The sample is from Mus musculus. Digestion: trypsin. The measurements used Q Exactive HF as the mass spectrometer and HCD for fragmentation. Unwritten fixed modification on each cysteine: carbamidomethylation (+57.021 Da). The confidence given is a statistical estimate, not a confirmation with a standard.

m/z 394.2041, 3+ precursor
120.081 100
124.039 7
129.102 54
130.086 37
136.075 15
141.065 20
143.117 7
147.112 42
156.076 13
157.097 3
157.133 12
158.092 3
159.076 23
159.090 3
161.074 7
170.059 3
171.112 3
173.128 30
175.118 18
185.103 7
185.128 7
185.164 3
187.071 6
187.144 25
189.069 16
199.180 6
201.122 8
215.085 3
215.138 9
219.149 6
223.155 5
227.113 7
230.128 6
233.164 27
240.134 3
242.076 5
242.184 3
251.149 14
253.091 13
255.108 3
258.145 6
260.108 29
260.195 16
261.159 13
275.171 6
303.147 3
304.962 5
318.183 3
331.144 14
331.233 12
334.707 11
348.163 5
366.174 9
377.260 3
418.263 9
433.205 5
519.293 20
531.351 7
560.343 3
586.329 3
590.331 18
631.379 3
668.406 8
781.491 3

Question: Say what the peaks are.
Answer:
- 120.081: immonium F
- 129.102: y1-H2O
- 147.112: y1
- 130.086: y1-NH3
- 233.164: a2
- 519.293: y5
- 590.331: y6
- 260.195: y2
- 331.144: internal AAGM
- 261.159: b2
- 331.233: y3
- 433.205: b4
- 318.183: b3
- 242.184: y2-H2O

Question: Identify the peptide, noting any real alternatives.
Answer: FLGDSAAGMAIK (almost certain)

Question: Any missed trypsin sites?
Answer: The peptide contains none.

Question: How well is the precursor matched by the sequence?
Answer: The calculated m/z is 394.2059, so the error is -4.5 ppm.

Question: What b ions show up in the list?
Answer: b2, b3 and b4.